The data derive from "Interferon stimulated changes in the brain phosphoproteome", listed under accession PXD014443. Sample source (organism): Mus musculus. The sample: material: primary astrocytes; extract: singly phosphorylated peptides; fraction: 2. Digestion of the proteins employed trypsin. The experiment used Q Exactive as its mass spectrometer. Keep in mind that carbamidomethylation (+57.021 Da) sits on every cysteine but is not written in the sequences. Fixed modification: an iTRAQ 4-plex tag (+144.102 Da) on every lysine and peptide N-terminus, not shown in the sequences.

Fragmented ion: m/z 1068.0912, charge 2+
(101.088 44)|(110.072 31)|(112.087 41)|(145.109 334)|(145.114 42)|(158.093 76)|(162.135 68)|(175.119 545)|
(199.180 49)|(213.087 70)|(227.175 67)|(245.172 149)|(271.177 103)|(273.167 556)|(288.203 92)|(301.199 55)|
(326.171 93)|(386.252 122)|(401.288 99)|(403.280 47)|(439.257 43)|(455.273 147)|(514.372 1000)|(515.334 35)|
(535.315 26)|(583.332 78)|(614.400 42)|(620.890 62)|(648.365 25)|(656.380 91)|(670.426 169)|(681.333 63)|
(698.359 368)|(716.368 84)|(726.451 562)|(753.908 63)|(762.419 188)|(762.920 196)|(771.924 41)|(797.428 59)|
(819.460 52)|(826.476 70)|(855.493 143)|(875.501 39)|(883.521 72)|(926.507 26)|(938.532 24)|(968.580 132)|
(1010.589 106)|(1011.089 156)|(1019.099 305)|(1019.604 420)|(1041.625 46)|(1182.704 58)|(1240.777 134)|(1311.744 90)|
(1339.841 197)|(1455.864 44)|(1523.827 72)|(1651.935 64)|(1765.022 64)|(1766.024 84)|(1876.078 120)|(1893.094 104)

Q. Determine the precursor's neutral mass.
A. In daltons, 2134.168, from (m/z − 1.00728) × 2.

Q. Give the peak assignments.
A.
| m/z | ion |
|---|---|
| 112.087 | imm R-NH3 |
| 145.109 | cleaved tag |
| 158.093 | y1-NH3 |
| 175.119 | y1 |
| 199.180 | int(IL-CO) |
| 213.087 | int(PD) |
| 227.175 | int(IL) |
| 245.172 | a1 |
| 271.177 | y2-NH3 |
| 273.167 | b1 |
| 288.203 | y2 |
| 326.171 | int(PDI) |
| 386.252 | b2 |
| 401.288 | y3 |
| 439.257 | int(PDIL) |
| 455.273 | b3-H3PO4 |
| 514.372 | y4 |
| 515.334 | int(KLE) |
| 535.315 | b7-H3PO4^2 |
| 583.332 | b4-H3PO4 |
| 614.400 | int(VKLE) |
| 620.890 | y9^2 |
| 656.380 | b9-H3PO4^2 |
| 670.426 | y10^2 |
| 698.359 | b5-H3PO4 |
| 726.451 | y6 |
| 762.419 | b11-H3PO4^2 |
| 762.920 | b11-H3PO4^2 isotope |
| 797.428 | b6-H3PO4 |
| 826.476 | y13-H3PO4^2 |
| 855.493 | y7 |
| 875.501 | b13-H3PO4^2 |
| 968.580 | y8 |
| 1019.099 | p-H3PO4^2 |
| 1019.604 | p-H3PO4^2 isotope |
| 1182.704 | b8-H3PO4 |
| 1240.777 | y9 |
| 1311.744 | b9-H3PO4 |
| 1339.841 | y10 |
| 1523.827 | b11-H3PO4 |
| 1765.022 | y14-H3PO4 |
| 1766.024 | y14-H3PO4 isotope |

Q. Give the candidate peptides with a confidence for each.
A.
1. QIS[Phospho]QDVKLEPDILLR (confidence 0.99)

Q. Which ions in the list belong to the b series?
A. b1 and b2.

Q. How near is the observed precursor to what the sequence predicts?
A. Theoretical m/z = 1068.0894, thus error = +1.7 ppm.